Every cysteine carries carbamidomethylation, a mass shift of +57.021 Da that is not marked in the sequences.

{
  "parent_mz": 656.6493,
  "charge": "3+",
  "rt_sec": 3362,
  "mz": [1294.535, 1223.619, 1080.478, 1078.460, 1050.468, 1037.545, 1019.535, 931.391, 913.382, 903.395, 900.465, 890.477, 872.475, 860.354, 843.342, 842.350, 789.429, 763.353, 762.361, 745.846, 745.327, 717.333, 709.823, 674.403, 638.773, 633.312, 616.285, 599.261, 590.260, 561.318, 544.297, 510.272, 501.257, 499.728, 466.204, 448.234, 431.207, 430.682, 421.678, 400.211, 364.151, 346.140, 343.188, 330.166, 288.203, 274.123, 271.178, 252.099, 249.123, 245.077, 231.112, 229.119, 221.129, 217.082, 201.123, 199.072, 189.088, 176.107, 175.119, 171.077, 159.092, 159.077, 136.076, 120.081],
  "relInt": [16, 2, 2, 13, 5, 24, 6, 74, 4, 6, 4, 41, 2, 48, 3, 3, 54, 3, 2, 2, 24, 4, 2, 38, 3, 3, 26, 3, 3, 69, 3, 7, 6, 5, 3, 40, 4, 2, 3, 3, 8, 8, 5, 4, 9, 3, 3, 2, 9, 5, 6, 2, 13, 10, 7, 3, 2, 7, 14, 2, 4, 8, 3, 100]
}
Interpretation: RWGTDEDAFTDILCLR (0.99)
Chemical formula: C85H130N24O28S
Calculated mass: 1966.9207 Da
Precursor mass error: +2.7 ppm
Protein's organism: Bos taurus
Precursor neutral mass: 1966.926 Da
Assignments:
  175.119 y(1)
  288.203 y(2)
  448.234 y(3)
  561.318 y(4)
  674.403 y(5)
  789.429 y(6)
  890.477 y(7)
  1037.545 y(8)
  1223.619 y(10)
  343.188 b(2)
  400.211 b(3)
  501.257 b(4)
  616.285 b(5)
  745.327 b(6)
  860.354 b(7)
  430.682 b(7)^2
  931.391 b(8)
  466.204 b(8)^2
  1078.460 b(9)
  590.260 b(10)^2
  1294.535 b(11)
  271.178 y(2)-NH3
  431.207 y(3)-NH3
  544.297 y(4)-NH3
  872.475 y(7)-H2O
  1019.535 y(8)-H2O
  510.272 y(8)-H2O^2
  599.261 b(5)-NH3
  842.350 b(7)-H2O
  421.678 b(7)-H2O^2
  913.382 b(8)-H2O
  717.333 a(6)
  903.395 a(8)
  1050.468 a(9)
  159.077 int(GT)
  189.088 int(TD-CO)
  199.072 int(TD-H2O)
  201.123 int(DI-CO)
  217.082 int(TD)
  221.129 int(FT-CO)
  229.119 int(DI)
  231.112 int(FT-H2O)
  245.077 int(DE)
  249.123 int(FT)
  274.123 int(LC)
  330.166 int(TDI)
  346.140 int(FTD-H2O)
  364.151 int(FTD)
  120.081 imm. F
  159.092 imm. W

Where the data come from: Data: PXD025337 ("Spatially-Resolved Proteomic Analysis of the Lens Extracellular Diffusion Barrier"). The sample under study is from Bos taurus. Experimental condition: material: lens cortex (laser capture microdissected). Proteolysis: trypsin. Fragmentation: HCD; instrument: Q Exactive Plus.